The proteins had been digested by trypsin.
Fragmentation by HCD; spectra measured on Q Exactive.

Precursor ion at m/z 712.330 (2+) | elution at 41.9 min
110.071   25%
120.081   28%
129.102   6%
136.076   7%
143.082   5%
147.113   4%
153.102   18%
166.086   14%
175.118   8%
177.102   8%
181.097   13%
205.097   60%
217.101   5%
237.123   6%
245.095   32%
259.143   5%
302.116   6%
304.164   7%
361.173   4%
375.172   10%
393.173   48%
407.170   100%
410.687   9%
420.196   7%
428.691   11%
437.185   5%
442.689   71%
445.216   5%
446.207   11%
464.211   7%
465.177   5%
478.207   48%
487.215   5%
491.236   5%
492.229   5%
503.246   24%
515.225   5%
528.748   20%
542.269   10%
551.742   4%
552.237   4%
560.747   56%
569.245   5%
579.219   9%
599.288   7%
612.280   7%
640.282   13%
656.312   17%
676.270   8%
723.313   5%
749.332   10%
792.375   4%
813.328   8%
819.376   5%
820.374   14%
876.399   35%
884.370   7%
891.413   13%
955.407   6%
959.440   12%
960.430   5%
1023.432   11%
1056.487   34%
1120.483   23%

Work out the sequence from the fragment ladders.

Precursor record: m/z 712.330 | charge 2+ | neutral mass 1422.645 Da.

y series | from C-terminus | start H2O + H+ (19.018):
y1 166.086: +147.068 = F
y2 237.123: +71.037 = A
y4 445.216: +208.093 = perhaps A + H (order unknown)
y5 542.269: +97.053 = P
y6 599.288: +57.019 = G
y7 656.312: +57.024 = G
y8 819.376: +163.064 = Y
y9 876.399: +57.023 = G
y10 1023.432: +147.033 = M(+15.99)
y11 1120.483: +97.051 = P
What is left from the last y ion to MH+: 303.17 = perhaps F + R (order unknown)

b fragments, read from the N-terminus, starting with one proton (1.007):
b2 205.097: +204.090 = perhaps F + G (order unknown)
b3 304.164: +99.067 = V

These singly charged ions give only part of the sequence: [204.090 Da]VPM(ox)GYGGP[208.093 Da]AF.

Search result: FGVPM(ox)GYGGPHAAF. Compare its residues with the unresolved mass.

FG weighs 204.090, for the gap of 204.090.
HA weighs 208.096, for the gap of 208.093.
Total: 1422.639 Da calculated, 1422.645 Da from the precursor.

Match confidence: very strong
Fragment annotation: 110.07: imm H | 120.08: imm F | 136.08: imm Y | 166.09: y1 | 177.10: a2 | 205.10: b2 | 237.12: y2 | 302.12: internal PM(ox)G | 304.16: b3 | 445.22: y4 | 465.18: internal PM(ox)GY | 528.75: y11-CH4SO^2 | 542.27: y5 | 560.75: y11^2 | 579.22: internal PM(ox)GYGG | 599.29: y6 | 656.31: y7 | 819.38: y8 | 876.40: y9 | 959.44: y10-CH4SO | 1023.43: y10 | 1056.49: y11-CH4SO | 1120.48: y11